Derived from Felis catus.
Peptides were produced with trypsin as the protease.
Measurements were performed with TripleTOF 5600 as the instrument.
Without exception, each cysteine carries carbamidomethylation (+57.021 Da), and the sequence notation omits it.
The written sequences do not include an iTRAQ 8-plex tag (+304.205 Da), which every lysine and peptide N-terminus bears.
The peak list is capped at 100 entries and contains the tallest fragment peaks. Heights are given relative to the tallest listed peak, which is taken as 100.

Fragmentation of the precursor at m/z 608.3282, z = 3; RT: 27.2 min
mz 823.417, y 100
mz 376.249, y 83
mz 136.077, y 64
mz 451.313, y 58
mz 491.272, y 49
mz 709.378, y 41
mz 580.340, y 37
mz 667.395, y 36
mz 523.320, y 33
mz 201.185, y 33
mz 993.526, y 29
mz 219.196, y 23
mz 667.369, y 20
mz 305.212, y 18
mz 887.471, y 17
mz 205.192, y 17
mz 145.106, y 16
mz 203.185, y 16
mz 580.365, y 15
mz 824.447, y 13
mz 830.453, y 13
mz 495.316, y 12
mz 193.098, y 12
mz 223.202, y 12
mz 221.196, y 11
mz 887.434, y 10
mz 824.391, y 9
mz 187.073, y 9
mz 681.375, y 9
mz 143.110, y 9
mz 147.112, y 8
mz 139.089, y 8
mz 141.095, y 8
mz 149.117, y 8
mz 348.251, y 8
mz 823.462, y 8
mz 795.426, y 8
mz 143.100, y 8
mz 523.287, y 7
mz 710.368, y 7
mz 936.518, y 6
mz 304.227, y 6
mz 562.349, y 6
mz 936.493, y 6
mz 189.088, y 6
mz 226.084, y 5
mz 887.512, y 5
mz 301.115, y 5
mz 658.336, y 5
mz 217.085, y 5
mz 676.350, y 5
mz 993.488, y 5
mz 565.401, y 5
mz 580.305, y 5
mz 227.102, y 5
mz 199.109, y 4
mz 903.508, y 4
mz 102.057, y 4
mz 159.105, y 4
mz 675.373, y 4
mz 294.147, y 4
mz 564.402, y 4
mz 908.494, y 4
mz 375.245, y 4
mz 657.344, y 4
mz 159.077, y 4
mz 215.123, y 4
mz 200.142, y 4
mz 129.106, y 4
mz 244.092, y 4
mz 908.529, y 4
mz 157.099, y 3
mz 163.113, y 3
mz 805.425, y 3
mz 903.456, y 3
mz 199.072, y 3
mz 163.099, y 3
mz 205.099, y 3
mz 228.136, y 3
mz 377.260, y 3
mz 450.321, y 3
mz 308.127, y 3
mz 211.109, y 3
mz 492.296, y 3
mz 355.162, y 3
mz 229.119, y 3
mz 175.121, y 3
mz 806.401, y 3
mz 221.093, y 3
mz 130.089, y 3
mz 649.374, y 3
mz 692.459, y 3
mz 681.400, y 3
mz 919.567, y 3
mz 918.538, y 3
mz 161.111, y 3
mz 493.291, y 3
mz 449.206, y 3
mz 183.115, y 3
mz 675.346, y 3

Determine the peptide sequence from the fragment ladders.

Precursor (3+) at m/z 608.3282: neutral mass 1821.963 Da.

y series, C-terminal end first, starting from the mass of water plus a proton (19.018):
y1 451.313: +432.295 = K(+304.21)
y2 580.365: +129.052 = E
y3 667.395: +87.030 = S
y4 830.453: +163.058 = Y
y5 887.471: +57.018 = G
Subtract the last y ion from the whole peptide (MH+): 935.50 = a gap that this step does not resolve

The b ladder begins at 1.007 (a proton) and is read from the N-terminus:
b1 376.249: +375.242 = A with the terminal +304.21
b2 523.320: +147.071 = F
b3 580.340: +57.020 = G
b4 709.378: +129.038 = E
b5 823.417: +114.039 = N
b6 936.518: +113.101 = L/I
b7 993.526: +57.008 = G

We match the spectrum to AFGENIGYSEK, calculated mass 1821.972 Da. Telling L from I takes more than these masses.

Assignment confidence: 99%
Assignments:
mz,ion
451.313,y1
580.365,y2
667.395,y3
830.453,y4
887.471,y5
376.249,b1
523.320,b2
580.340,b3
709.378,b4
823.417,b5
936.518,b6
993.526,b7
562.349,y2-H2O
649.374,y3-H2O
805.425,b5-H2O
806.401,b5-NH3
348.251,a1
495.316,a2
795.426,a5
193.098,internal-GY-CO
221.093,internal-GY
244.092,internal-EN
301.115,internal-GEN
136.077,immonium Y
305.212,tag ion